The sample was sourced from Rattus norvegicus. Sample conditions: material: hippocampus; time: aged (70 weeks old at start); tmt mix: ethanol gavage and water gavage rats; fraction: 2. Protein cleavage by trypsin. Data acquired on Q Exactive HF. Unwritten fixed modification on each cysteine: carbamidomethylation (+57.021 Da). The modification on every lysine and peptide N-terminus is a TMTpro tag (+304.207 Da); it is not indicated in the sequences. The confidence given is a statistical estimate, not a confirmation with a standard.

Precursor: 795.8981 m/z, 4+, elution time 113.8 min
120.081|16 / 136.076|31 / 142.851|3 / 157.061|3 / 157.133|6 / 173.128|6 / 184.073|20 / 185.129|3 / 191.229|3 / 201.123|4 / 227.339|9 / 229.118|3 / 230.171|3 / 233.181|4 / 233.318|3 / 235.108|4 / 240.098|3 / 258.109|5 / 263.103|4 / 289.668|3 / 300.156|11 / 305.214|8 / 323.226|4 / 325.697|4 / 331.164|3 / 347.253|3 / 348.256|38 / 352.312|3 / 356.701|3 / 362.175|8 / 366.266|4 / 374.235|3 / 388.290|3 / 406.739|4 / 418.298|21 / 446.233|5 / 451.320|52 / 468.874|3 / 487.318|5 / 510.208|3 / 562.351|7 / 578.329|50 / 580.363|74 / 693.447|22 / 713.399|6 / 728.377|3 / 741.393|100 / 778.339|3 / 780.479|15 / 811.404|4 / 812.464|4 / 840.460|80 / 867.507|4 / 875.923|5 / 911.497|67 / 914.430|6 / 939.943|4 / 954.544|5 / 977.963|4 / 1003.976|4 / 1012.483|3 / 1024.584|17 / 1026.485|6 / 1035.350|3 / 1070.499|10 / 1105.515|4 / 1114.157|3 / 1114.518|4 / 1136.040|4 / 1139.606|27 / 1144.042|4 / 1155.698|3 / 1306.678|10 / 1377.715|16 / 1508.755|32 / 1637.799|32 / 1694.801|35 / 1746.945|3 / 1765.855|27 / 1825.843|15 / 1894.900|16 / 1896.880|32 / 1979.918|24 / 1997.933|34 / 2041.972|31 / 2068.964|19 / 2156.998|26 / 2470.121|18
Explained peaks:
m/z 451.320: y1+
m/z 580.363: y2+
m/z 693.447: y3+
m/z 780.479: y4+
m/z 867.507: y5+
m/z 954.544: y6+
m/z 1637.799: y13+
m/z 1765.855: y14+
m/z 1894.900: y15+
m/z 2041.972: y16+
m/z 2156.998: y17+
m/z 418.298: b1+
m/z 578.329: b2+
m/z 741.393: b3+
m/z 840.460: b4+
m/z 911.497: b5+
m/z 1024.584: b6+
m/z 1139.606: b7+
m/z 1694.801: b11+
m/z 1825.843: b12+
m/z 1896.880: b13+
m/z 1997.933: b14+
m/z 2068.964: b15+
m/z 562.351: y2-H2O+
m/z 1012.483: y16-H2O++
m/z 1979.918: b14-H2O+
m/z 2470.121: b20-H2O+
m/z 713.399: a3+
m/z 812.464: a4+
m/z 157.133: int. AL-CO
m/z 173.128: int. SL-CO
m/z 185.129: int. AL
m/z 201.123: int. SL
m/z 229.118: int. LD
m/z 235.108: int. DF-CO
m/z 240.098: int. EQ-H2O
m/z 258.109: int. EQ
m/z 263.103: int. DF
m/z 300.156: int. ALD
m/z 120.081: imm F
m/z 136.076: imm Y
m/z 305.214: whole tag
Top hit: LCYVALDFEQEMATAASSSSLEK plus a sodium ion in place of a proton (+21.982 Da), site not determined
Conf.: 0.90